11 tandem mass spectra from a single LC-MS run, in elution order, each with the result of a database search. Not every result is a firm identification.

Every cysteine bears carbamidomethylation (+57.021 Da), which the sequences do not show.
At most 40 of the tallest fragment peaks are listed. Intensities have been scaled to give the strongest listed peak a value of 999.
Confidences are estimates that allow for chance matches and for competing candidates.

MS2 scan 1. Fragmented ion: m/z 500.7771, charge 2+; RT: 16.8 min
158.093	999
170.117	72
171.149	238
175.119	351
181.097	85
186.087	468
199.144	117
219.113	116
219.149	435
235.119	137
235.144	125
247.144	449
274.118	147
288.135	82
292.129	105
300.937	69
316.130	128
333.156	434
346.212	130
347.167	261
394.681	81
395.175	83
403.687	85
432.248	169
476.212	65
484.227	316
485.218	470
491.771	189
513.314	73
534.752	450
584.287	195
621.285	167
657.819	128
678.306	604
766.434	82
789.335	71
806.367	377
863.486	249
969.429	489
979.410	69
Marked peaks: none made
Hits: unassigned
Precursor neutral mass: 999.540 Da

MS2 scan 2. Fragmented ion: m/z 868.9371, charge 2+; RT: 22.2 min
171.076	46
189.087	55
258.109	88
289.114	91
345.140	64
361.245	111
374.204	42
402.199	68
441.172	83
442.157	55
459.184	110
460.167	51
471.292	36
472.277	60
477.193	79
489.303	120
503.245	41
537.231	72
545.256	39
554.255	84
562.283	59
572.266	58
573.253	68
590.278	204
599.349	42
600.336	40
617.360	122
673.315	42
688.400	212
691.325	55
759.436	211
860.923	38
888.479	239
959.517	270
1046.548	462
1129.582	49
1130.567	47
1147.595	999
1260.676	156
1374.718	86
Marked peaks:
* 361.245 = y2 +K(hib)K
* 489.303 = y3 +Q
* 617.360 = y4 +Q
* 688.400 = y5 +A
* 759.436 = y6 +A
* 888.479 = y7 +E
* 959.517 = y8 +A
* 1046.548 = y9 +S
* 1147.595 = y10 +T
* 1260.676 = y11 +I
* 1374.718 = y12 +N
* 189.087 = b2 +ST
* 477.193 = b5 +SSN
* 590.278 = b6 +I
* 691.325 = b7 +T
* 471.292 = y3-H2O
* 472.277 = y3-NH3
* 599.349 = y4-H2O
* 600.336 = y4-NH3
* 1129.582 = y10-H2O
* 1130.567 = y10-NH3
* 171.076 = b2-H2O
* 258.109 = b3-H2O
* 345.140 = b4-H2O
* 459.184 = b5-H2O
* 460.167 = b5-NH3
* 572.266 = b6-H2O
* 573.253 = b6-NH3
* 673.315 = b7-H2O
* 562.283 = a6
* 289.114 = int SSN
* 402.199 = int SSNI
Hits:
1) STSSNITSAEAAQQK(hib)K (confidence 0.90)
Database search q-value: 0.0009
Precursor neutral mass: 1735.860 Da

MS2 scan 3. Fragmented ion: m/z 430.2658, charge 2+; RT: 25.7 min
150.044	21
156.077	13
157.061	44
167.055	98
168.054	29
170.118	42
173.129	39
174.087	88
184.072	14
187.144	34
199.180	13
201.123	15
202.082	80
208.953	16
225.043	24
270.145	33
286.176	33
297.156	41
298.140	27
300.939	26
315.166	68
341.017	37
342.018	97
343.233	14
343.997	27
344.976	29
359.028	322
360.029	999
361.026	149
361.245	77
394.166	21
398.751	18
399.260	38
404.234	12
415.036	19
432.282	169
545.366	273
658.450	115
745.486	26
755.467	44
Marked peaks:
* 361.245 = y2 +K(hib)K
* 432.282 = y3 +A
* 545.366 = y4 +L
* 658.450 = y5 +L
* 745.486 = y6 +S
* 202.082 = b2 +NS
* 315.166 = b3 +L
* 343.233 = y2-H2O
* 184.072 = b2-H2O
* 297.156 = b3-H2O
* 298.140 = b3-NH3
* 174.087 = a2
* 399.260 = int LAK(hib)
Hits:
1) NSLLAK(hib)K (confidence 0.40)
2) NSIIAK(hib)K (confidence 0.40)
The I/L forms fit the peaks equally well.
Precursor neutral mass: 858.517 Da

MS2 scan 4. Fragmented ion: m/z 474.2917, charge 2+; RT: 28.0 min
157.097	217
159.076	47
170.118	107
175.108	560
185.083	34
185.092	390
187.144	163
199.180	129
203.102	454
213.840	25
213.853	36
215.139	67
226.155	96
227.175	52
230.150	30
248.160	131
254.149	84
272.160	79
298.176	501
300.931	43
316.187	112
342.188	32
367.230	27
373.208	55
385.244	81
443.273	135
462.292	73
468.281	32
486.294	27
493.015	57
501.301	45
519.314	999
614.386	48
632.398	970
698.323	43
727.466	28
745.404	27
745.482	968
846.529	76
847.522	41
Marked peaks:
* 248.160 = y2 +TK
* 462.292 = y3 +K(hib)
* 519.314 = y4 +G
* 632.398 = y5 +L
* 745.482 = y6 +L
* 846.529 = y7 +T
* 203.102 = b2 +TT
* 316.187 = b3 +L
* 486.294 = b5 +LG
* 230.150 = y2-H2O
* 501.301 = y4-H2O
* 614.386 = y5-H2O
* 727.466 = y6-H2O
* 185.092 = b2-H2O
* 298.176 = b3-H2O
* 468.281 = b5-H2O
* 175.108 = a2
* 187.144 = int TL-CO
* 199.180 = int LL-CO
* 215.139 = int TL
* 227.175 = int LL
* 272.160 = int GK(hib)
* 373.208 = int GK(hib)T
* 385.244 = int LGK(hib)
Hits:
1) TTLLGK(hib)TK (confidence 0.90)
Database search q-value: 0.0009
Precursor neutral mass: 946.569 Da

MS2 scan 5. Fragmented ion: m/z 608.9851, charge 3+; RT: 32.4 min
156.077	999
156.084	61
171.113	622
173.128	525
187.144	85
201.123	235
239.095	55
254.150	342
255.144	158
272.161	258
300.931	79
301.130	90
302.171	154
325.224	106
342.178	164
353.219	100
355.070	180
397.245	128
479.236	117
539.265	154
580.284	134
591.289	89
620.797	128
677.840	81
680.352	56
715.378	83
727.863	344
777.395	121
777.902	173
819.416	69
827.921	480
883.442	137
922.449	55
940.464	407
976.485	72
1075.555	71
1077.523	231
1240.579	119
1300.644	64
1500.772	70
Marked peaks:
* 156.077 = y1 +H
* 255.144 = y2 +V
* 342.178 = y3 +S
* 479.236 = y4 +H
* 580.284 = y5 +T
* 883.442 = y8 +GFV
* 940.464 = y9 +G
* 1077.523 = y10 +H
* 539.265 = y10^2+
* 1240.579 = y11 +Y
* 620.797 = y11^2+
* 727.863 = y13^2+ +TL
* 777.395 = y14^2+ +V
* 827.921 = y15^2+ +T
* 171.113 = b2 +AV
* 272.161 = b3 +T
* 922.449 = y9-H2O
* 254.150 = b3-H2O
* 353.219 = b4-H2O
* 173.128 = int VT-CO
* 201.123 = int VT
* 301.130 = int YH
* 302.171 = int TVT
* 777.902 = y14^2+ 13C
Hits:
1) AVTVTLYHGGFVTHSVH (confidence 0.99)
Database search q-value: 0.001
Precursor neutral mass: 1823.933 Da

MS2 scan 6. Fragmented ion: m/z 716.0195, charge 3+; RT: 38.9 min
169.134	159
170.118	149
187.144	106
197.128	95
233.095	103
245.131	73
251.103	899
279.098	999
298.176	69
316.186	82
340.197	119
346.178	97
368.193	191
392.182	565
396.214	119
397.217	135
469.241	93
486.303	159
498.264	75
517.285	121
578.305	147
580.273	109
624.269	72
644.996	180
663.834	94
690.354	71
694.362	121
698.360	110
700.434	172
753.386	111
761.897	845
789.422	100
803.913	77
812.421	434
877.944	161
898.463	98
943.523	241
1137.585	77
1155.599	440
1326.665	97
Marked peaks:
* 486.303 = y4
* 700.434 = y5 +K(hib)
* 943.523 = y8 +GAD
* 1155.599 = y10 +PD
* 578.305 = y10^2+
* 1326.665 = y12 +GN
* 663.834 = y12^2+
* 761.897 = y14^2+ +PV
* 812.421 = y15^2+ +T
* 877.944 = y16^2+ +M
* 279.098 = b2 +DY
* 392.182 = b3 +L
* 624.269 = b5 +MT
* 1137.585 = y10-H2O
* 753.386 = y14-NH3^2+
* 803.913 = y15-NH3^2+
* 251.103 = a2
* 169.134 = int PV-CO
* 197.128 = int PV
* 233.095 = int MT
* 245.131 = int LM
* 298.176 = int TPV
* 340.197 = int PNK
* 346.178 = int LMT
* 368.193 = int PVGN
* 580.273 = int PVGNPD
Hits:
1) DYLMTPVGNPDGADK(hib)PNKK (confidence 0.85)
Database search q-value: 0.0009
Precursor neutral mass: 2145.037 Da

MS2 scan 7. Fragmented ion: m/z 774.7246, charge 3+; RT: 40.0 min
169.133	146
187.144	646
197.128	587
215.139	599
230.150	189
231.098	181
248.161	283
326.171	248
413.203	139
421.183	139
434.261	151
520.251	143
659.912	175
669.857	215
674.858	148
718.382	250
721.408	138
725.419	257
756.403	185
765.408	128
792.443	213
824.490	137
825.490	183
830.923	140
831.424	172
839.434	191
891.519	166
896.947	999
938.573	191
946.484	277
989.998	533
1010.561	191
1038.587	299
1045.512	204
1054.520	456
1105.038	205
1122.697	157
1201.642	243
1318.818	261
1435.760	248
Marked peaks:
* 248.161 = y2 +TK
* 434.261 = y4 +SV
* 721.408 = y7 +STV
* 792.443 = y8 +A
* 891.519 = y9 +V
* 1038.587 = y10 +F
* 1201.642 = y11 +Y
* 669.857 = y12^2+ +H
* 1435.760 = y13 +P
* 718.382 = y13^2+
* 839.434 = y15^2+ +QN
* 896.947 = y16^2+ +N(deam)
* 946.484 = y17^2+ +V
* 989.998 = y18^2+ +S
* 1054.520 = y19^2+ +E
* 1105.038 = y20^2+ +T
* 215.139 = b2 +LT
* 230.150 = y2-H2O
* 830.923 = y15-NH3^2+
* 1045.512 = y19-H2O^2+
* 197.128 = b2-H2O
* 326.171 = b3-H2O
* 413.203 = b4-H2O
* 187.144 = a2
* 231.098 = int TE
* 831.424 = y15-NH3^2+ 13C
Hits:
1) LTESVN(deam)QNPHYFVASTVSVTK (confidence 0.90)
2) LTESVNQN(deam)PHYFVASTVSVTK (confidence 0.10)
The peaks do not settle the modification site.
Precursor neutral mass: 2321.152 Da

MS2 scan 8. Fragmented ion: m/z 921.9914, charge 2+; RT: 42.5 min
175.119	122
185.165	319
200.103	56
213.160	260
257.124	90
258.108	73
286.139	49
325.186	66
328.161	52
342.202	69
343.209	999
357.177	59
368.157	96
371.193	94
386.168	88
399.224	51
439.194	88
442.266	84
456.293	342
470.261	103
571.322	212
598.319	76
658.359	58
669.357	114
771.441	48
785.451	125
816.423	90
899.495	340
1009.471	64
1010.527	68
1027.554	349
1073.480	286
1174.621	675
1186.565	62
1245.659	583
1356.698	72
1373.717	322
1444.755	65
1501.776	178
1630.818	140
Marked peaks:
* 175.119 = y1 +R
* 343.209 = y3 +PA
* 456.293 = y4 +L
* 571.322 = y5 +D
* 785.451 = y6 +K(hib)
* 899.495 = y7 +N
* 1027.554 = y8 +Q
* 1174.621 = y9 +F
* 1245.659 = y10 +A
* 1373.717 = y11 +Q
* 1444.755 = y12 +A
* 1501.776 = y13 +G
* 1630.818 = y14 +E
* 213.160 = b2 +LV
* 342.202 = b3 +E
* 399.224 = b4 +G
* 470.261 = b5 +A
* 598.319 = b6 +Q
* 669.357 = b7 +A
* 816.423 = b8 +F
* 1010.527 = y8-NH3
* 1356.698 = y11-NH3
* 185.165 = a2
* 442.266 = a5
* 200.103 = int AQ
* 257.124 = int GAQ
* 258.108 = int EGA
* 286.139 = int VEG
* 328.161 = int GAQA
* 357.177 = int VEGA
* 386.168 = int EGAQ
Hits:
1) LVEGAQAFQNK(hib)DLPAR (confidence 0.90)
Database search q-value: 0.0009
Precursor neutral mass: 1841.968 Da

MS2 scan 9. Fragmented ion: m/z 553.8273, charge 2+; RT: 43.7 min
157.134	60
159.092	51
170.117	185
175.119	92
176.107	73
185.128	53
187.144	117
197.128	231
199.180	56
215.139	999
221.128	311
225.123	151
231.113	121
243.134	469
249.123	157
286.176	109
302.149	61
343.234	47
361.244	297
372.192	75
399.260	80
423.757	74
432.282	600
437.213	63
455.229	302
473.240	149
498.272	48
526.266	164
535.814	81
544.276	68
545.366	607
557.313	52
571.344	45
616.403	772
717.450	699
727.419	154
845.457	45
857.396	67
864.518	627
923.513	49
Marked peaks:
* 361.244 = y2 +K(hib)K
* 432.282 = y3 +A
* 545.366 = y4 +I
* 616.403 = y5 +A
* 717.450 = y6 +T
* 864.518 = y7 +F
* 243.134 = b2 +EL
* 343.234 = y2-H2O
* 423.757 = y7-H2O^2+
* 225.123 = b2-H2O
* 372.192 = b3-H2O
* 473.240 = b4-H2O
* 544.276 = b5-H2O
* 215.139 = a2
* 157.134 = int AI-CO
* 185.128 = int AI
* 221.128 = int FT-CO
* 231.113 = int FT-H2O
* 249.123 = int FT
* 286.176 = int AK(hib)
* 399.260 = int IAK(hib)
Hits:
1) ELFTAIAK(hib)K (confidence 0.85)
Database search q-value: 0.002
Precursor neutral mass: 1105.640 Da

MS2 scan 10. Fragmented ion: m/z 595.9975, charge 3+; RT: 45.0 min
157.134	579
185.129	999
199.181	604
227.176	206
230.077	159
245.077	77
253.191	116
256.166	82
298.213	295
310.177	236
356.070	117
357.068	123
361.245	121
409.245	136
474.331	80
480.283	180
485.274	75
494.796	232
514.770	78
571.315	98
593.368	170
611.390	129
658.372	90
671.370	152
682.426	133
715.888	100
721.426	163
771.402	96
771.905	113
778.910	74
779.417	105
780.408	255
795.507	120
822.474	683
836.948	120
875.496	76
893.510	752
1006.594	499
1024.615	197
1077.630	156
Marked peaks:
* 361.245 = y2 +K(hib)K
* 474.331 = y3 +L
* 611.390 = y4 +H
* 682.426 = y5 +A
* 795.507 = y6 +L
* 1024.615 = y8 +TQ
* 658.372 = y10^2+ +YQ
* 715.888 = y11^2+ +D
* 780.408 = y12^2+ +E
* 836.948 = y13^2+ +L
* 227.176 = b2 +IL
* 771.402 = y12-H2O^2+
* 199.181 = a2
* 771.905 = y12-H2O^2+ 13C
Hits:
1) ILEDYQTQLAHLK(hib)K (confidence 0.75)
2) ILEDYQTQLAHLKK(hib) (confidence 0.10)
The peaks do not settle the modification site.
Precursor neutral mass: 1784.971 Da

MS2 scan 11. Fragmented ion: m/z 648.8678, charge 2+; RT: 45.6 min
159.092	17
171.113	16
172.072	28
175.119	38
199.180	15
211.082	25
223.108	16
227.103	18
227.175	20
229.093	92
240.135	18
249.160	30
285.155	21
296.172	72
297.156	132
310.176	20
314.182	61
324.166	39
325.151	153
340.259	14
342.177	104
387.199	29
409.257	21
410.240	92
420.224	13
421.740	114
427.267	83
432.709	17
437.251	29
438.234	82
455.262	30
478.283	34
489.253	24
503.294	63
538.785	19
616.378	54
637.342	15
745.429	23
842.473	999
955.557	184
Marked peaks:
* 175.119 = y1 +R
* 503.294 = y4 +GGK(hib)
* 616.378 = y5 +L
* 842.473 = y7 +PE
* 421.740 = y7^2+
* 955.557 = y8 +L
* 478.283 = y8^2+
* 172.072 = b2 +GN
* 229.093 = b3 +G
* 342.177 = b4 +L
* 455.262 = b5 +L
* 211.082 = b3-H2O
* 324.166 = b4-H2O
* 325.151 = b4-NH3
* 437.251 = b5-H2O
* 438.234 = b5-NH3
* 314.182 = a4
* 427.267 = a5
* 171.113 = int GL
* 199.180 = int LL-CO
* 227.103 = int PE
* 227.175 = int LL
* 285.155 = int NGL
Hits:
1) GNGLLPELGGK(hib)R (confidence 0.85)
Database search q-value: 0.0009
Precursor neutral mass: 1295.721 Da

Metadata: Proteome-wide survey of lysine lactylation in the necrotrophic plant pathogen Botrytis cinerea. Mycelial proteins from a pooled set of cultures were digested, lactylated peptides were enriched with a pan anti-lactyllysine antibody and identified by LC-MS/MS; there is no comparison between conditions. Sample conditions: organism: Botrytis cinerea; strain: B05.10; material: mycelium; genotype: wild type; medium: YEPD; extract: anti-lactyllysine enriched tryptic peptides. The digesting enzyme was trypsin. MS2 spectra: HCD, acquired on Q Exactive HF.